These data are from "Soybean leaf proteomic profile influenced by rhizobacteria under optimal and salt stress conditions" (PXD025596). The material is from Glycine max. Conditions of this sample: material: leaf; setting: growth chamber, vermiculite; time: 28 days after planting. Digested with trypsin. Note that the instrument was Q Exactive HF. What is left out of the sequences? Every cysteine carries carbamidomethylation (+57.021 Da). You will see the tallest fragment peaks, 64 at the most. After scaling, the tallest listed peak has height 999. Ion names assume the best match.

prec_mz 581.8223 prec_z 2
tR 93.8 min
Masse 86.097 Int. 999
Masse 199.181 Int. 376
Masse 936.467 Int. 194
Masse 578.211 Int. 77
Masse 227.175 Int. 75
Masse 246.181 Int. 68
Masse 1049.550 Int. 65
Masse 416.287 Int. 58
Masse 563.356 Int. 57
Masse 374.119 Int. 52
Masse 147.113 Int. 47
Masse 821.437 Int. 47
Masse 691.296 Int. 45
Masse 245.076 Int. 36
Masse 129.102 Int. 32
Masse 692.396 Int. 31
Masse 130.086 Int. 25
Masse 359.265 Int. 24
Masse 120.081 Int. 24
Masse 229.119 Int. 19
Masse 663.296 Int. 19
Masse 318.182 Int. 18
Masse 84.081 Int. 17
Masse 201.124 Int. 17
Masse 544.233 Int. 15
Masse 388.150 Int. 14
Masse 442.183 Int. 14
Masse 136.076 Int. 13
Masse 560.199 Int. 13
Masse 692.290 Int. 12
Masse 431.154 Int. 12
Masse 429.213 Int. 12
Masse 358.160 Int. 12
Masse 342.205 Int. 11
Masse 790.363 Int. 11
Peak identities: imm(L/I) at 86.10, a_2+ at 199.18, y_8+ at 936.47, b_2+ at 227.18, y_2+ at 246.18, y_9+ at 1049.55, y_4+ at 416.29, y_5+ at 563.36, internal-DEE at 374.12, y_1+ at 147.11, y_7+ at 821.44, internal-DE at 245.08, y_1-H2O+ at 129.10, y_6+ at 692.40, y_1-NH3+ at 130.09, y_3+ at 359.27, imm(F) at 120.08, internal-LD at 229.12, internal-FGI at 318.18, imm(K-NH3) at 84.08, internal-LD-CO at 201.12, internal-LDE at 358.16, b_3+ at 342.21
Proposed sequence: ILDEEFGIVK
Probability: 0.99
Competing matches: nothing close
Molecular formula: C54H87N11O17
Calculated monoisotopic mass: 1161.6281 Da
Precursor error: +1.6 ppm
Backbone bonds with an ion: 9 of 9
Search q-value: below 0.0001
Neutral mass: 1161.630 Da